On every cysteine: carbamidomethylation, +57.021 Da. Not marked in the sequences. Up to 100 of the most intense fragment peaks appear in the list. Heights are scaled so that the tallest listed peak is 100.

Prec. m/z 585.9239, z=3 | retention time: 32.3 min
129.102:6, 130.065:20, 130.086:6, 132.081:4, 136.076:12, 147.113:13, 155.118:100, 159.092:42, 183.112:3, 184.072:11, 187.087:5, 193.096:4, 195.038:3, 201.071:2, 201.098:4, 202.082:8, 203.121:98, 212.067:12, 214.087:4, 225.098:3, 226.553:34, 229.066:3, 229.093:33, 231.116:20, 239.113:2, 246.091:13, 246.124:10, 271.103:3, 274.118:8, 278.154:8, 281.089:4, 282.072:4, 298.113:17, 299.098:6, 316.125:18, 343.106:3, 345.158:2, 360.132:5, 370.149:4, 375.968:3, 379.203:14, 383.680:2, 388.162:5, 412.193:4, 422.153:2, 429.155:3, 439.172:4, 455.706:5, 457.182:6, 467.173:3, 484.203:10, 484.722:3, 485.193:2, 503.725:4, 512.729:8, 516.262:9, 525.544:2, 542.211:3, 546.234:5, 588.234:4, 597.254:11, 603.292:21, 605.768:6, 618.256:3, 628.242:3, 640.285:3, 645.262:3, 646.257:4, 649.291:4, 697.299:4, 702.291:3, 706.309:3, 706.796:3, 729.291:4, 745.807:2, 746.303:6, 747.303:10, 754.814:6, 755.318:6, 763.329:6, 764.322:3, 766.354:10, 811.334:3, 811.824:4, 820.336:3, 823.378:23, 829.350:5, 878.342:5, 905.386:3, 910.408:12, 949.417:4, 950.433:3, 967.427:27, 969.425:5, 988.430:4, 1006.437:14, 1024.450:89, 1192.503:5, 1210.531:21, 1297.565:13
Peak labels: 129.102 is y1-H2O, 130.086 is y1-NH3, 136.076 is imm. Y, 147.113 is y1, 159.092 is imm. W, 184.072 is internal-NS-H2O, 201.098 is internal-NN-CO, 202.082 is internal-NS, 203.121 is a2, 225.098 is internal-SH, 229.093 is internal-NN, 231.116 is b2, 239.113 is internal-HT, 246.091 is internal-MN, 246.124 is internal-SW-CO, 274.118 is internal-SW, 278.154 is y2, 298.113 is internal-NNS-H2O, 316.125 is internal-NNS, 345.158 is b3, 360.132 is internal-MNN, 370.149 is internal-NSW-H2O, 379.203 is y3, 383.680 is y6++, 388.162 is internal-NSW, 412.193 is y7++, 455.706 is y8++, 503.725 is y10-H2O++, 512.729 is y10++, 516.262 is y4, 546.234 is b5, 597.254 is y11-NH3++, 603.292 is y5, 605.768 is y11++, 640.285 is y12-H2O++, 649.291 is y12++, 697.299 is y13-H2O++, 706.309 is y13++, 754.814 is y14-NH3++, 755.318 is y14-NH3++ 13C, 763.329 is y14++, 766.354 is y6, 820.336 is y15-NH3++, 823.378 is y7, 910.408 is y8, 949.417 is y9-H2O, 967.427 is y9, 1006.437 is y10-H2O, 1024.450 is y10, 1210.531 is y11, 1297.565 is y12
Putative IDs:
1) VMNNSWGGSGYSHTMK | 99%
PTMs: none
Theoretical neutral mass: 1754.7505 Da
Matched intensity: 67%
Protein: Peptidase S8 (CBS1_04240, A0ABX5QRB4)
Protein positions: 286-301
Precursor neutral mass: 1754.750 Da
Order not fixed by the main ion series: V1-M2

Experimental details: Origin (species): Fervidobacterium changbaicum. Sample conditions: strain: CBS-1; genome: CP026721. Digestion protease: trypsin. Run on Orbitrap Exploris 480.